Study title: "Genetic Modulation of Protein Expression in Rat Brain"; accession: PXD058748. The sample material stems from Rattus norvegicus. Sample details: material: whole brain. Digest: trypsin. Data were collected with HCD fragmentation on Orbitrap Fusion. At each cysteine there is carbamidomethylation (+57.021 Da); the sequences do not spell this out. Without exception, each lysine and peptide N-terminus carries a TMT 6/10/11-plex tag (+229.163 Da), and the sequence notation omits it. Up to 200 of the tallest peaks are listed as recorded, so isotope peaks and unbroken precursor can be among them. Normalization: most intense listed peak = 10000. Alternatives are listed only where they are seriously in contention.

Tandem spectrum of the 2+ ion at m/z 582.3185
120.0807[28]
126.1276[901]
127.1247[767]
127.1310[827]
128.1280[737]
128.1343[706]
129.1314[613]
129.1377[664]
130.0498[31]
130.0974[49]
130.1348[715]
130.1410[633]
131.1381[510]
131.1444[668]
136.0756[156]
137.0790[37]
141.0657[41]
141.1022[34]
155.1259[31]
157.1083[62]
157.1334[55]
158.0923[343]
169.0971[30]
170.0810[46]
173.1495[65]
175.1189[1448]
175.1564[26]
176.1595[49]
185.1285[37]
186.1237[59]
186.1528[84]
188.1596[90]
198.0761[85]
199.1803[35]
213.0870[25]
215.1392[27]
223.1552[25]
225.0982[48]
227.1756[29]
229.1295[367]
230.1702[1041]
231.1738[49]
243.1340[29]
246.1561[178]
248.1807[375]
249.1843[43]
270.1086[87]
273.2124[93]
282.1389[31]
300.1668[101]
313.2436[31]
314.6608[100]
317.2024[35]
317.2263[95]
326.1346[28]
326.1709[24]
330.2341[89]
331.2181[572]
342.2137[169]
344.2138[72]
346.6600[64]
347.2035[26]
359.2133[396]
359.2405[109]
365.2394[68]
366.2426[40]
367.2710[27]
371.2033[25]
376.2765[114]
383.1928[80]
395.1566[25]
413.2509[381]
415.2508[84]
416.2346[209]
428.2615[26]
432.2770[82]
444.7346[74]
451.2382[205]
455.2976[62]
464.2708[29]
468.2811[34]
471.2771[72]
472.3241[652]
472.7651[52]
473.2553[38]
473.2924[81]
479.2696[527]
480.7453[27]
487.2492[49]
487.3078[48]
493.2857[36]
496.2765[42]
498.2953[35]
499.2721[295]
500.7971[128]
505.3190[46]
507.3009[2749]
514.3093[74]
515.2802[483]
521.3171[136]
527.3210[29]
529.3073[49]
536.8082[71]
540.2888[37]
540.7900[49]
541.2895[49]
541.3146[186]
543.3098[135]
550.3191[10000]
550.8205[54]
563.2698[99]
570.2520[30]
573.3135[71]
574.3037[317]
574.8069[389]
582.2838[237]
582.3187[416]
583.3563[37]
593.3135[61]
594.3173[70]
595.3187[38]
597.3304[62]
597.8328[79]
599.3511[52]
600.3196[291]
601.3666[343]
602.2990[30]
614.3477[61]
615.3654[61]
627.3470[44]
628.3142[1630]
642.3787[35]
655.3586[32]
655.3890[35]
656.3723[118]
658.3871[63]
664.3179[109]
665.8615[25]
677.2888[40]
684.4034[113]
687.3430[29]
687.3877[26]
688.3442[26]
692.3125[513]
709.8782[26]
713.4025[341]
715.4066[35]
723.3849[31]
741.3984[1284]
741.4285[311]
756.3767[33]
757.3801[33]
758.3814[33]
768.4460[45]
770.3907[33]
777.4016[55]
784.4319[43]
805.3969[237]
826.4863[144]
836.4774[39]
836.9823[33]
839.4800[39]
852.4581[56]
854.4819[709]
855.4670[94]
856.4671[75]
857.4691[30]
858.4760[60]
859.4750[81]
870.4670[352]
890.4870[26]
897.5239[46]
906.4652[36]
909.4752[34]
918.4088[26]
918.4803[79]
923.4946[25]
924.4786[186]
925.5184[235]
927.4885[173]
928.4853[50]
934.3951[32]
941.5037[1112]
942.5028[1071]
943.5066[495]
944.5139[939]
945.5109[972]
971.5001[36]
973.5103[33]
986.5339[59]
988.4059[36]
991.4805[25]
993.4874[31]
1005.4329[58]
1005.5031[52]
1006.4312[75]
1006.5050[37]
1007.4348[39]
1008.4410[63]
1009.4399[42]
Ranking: {"EGM[+15.9949]ELLAR": 0.99}
Modifications: oxidation on M3 | Chemical formula: C46[13C]4H87N12[15N]O16S | Monoisotopic mass: 1162.6219 Da | Error: +0.5 ppm | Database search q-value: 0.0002 | Observed mass: 1162.622 Da | Residues whose order the peaks leave open: none
Peak labels: {"126.1276": "reporter", "127.1247": "reporter", "127.1310": "reporter", "128.1280": "reporter", "128.1343": "reporter", "129.1314": "reporter", "129.1377": "reporter", "130.1348": "reporter", "130.1410": "reporter", "131.1381": "reporter", "131.1444": "reporter", "157.1083": "y1-H2O", "158.0923": "y1-NH3", "175.1189": "y1", "229.1295": "y2-NH3", "230.1702": "tag ion", "231.1738": "tag ion iso1", "246.1561": "y2", "331.2181": "a1", "342.2137": "y3-NH3", "359.2133": "b1", "359.2405": "y3", "416.2346": "b2", "455.2976": "y4-NH3", "472.3241": "y4", "499.2721": "b3-CH4SO", "550.3191": "parent-CH4SO 2+", "550.8205": "parent-CH4SO 2+ iso1", "563.2698": "b3", "573.3135": "parent-H2O 2+", "582.3187": "parent 2+", "601.3666": "y5", "628.3142": "b4-CH4SO", "664.3179": "a4", "684.4034": "y6-CH4SO", "692.3125": "b4", "741.3984": "b5-CH4SO", "741.4285": "y7-CH4SO", "777.4016": "a5", "805.3969": "b5", "854.4819": "b6-CH4SO", "890.4870": "a6", "918.4803": "b6", "925.5184": "b7-CH4SO", "971.5001": "b7-H2O"}